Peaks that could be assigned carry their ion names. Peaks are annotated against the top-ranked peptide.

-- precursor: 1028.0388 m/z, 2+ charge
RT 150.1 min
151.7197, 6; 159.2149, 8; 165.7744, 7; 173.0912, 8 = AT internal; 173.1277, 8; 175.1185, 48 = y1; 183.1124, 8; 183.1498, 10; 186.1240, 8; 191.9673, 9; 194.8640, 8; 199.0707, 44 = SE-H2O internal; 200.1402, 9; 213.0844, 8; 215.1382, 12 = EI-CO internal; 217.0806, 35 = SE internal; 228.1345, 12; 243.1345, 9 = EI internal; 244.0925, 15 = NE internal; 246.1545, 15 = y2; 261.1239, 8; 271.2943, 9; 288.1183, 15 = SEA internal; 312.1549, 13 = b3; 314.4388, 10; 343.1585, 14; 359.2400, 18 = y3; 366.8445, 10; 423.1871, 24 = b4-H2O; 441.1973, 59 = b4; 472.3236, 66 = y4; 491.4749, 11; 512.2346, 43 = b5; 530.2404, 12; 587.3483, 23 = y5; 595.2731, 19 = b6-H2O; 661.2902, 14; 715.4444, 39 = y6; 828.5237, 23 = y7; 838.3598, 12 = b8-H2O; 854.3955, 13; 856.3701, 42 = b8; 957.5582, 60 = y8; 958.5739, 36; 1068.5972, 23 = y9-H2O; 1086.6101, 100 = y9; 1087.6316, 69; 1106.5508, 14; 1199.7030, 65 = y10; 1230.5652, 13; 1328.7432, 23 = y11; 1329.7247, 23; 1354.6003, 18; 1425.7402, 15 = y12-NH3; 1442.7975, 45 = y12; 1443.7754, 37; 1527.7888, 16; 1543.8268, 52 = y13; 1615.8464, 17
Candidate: [-17.0265]-QLSEATNEIEELKDLLAR
Confidence: 99%
Modified residues: cyclisation to pyroglutamate on the N-terminus
Calculated monoisotopic mass: 2054.0532 Da
Precursor error: +4.8 ppm
Share of listed intensity explained: 68%
Bonds covered: 15 of 17
Protein's organism: Mytilus edulis
Measured neutral mass: 2054.063 Da
Order not shown by the fragments: Q1-S3

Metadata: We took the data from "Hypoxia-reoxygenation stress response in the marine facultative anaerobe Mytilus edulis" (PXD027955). Species: Mytilus edulis. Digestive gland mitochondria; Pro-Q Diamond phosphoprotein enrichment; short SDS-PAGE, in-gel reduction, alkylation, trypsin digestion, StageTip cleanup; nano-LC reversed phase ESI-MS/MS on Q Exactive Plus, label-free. Sample conditions: material: digestive gland mitochondria; extract: phosphoprotein enrichment; treatment: hypoxia-reoxygenation (10 min anoxia, 15 min reoxygenation). Proteins were digested with trypsin.